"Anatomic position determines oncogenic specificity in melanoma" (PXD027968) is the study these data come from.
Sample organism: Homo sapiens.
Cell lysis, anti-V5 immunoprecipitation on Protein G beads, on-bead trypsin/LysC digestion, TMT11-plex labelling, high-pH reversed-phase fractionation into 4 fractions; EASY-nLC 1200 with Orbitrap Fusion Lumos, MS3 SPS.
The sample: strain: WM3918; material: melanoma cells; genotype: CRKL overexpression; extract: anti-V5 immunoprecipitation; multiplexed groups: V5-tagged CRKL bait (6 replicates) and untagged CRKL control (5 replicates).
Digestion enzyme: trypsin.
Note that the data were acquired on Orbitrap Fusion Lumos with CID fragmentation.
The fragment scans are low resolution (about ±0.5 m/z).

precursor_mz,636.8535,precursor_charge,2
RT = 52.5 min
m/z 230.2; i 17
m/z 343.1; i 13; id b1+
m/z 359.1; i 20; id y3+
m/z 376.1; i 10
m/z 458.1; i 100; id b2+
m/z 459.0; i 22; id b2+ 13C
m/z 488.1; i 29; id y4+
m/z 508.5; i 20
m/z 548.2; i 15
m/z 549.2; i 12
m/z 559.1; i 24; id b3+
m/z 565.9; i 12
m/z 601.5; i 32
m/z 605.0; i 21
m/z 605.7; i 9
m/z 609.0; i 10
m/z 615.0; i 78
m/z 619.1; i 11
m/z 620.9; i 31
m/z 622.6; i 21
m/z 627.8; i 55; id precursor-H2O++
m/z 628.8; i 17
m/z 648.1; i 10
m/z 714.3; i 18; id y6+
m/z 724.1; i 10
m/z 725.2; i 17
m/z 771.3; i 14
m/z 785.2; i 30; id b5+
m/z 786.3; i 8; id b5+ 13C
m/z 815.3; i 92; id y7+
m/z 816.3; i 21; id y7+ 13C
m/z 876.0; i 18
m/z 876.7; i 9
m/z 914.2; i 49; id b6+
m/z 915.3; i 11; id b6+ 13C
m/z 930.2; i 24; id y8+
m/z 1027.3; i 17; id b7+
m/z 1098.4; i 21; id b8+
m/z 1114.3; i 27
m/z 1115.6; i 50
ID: [TMT6plex]-LDTPEEIAR
Confidence in the match: near certain, 99%
Molecular formula: C52[13C]4H94N13[15N]O19; Precursor error: +0.0 ppm; Explained intensity: 54%; Bonds covered: 7 of 8; From protein: FMR1-interacting protein NUFIP1 (NUFIP1, Q9UHK0); Location: 230-238